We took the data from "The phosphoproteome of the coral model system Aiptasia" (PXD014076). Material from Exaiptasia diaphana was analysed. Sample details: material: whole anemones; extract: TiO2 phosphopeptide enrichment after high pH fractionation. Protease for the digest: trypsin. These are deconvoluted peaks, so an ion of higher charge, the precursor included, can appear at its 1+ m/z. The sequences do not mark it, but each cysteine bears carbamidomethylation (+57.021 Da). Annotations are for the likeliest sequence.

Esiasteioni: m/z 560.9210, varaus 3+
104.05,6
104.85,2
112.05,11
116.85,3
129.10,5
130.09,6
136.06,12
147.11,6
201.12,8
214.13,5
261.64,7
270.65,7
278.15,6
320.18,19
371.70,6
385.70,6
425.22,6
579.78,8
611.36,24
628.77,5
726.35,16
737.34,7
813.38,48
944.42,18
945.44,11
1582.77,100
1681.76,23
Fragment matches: 104.05 -> imm. M, 129.10 -> y1-18, 130.09 -> y1-17, 147.11 -> y1, 214.13 -> b2, 270.65 -> b5-98^2, 278.15 -> y2, 320.18 -> b6-98^2, 385.70 -> b7-98^2, 425.22 -> y3, 579.78 -> b11-98^2, 628.77 -> b11^2, 726.35 -> y6, 737.34 -> b6, 813.38 -> y7, 944.42 -> y8
Interpretation: RGS(ph)KEVMSSVDFMK
Est. probability: 0.99
Modified residues: phosphorylation on S3 | Formula: C67H114N19O25PS2 | Matched intensity: 46% | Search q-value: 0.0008 | Protein match: EF-hand domain-containing protein (A0A913YMN2) | Protein's organism: Exaiptasia diaphana | Residues the ladder does not order: R1-G2, S3-V6, S9-D11